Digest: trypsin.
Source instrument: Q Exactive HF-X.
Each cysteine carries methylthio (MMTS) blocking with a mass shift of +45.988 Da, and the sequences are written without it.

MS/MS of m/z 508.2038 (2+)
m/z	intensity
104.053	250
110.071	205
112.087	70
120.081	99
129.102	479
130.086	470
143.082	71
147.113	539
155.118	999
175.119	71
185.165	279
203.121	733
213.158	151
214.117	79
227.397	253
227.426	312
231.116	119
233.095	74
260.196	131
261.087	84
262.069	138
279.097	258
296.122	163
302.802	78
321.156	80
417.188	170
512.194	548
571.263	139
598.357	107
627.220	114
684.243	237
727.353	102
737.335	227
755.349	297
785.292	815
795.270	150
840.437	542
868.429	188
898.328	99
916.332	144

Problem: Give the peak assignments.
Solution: y1 = 175.119, y4 = 512.194, y5 = 627.220, y6 = 684.243, y7 = 785.292, y8 = 916.332, b2 = 231.116, y8-H2O = 898.328, a2 = 203.121, imm M = 104.053, imm R-NH3 = 112.087

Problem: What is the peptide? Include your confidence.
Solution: VMTGDSCTR - secure

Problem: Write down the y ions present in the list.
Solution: y1, y4, y5, y6, y7 and y8.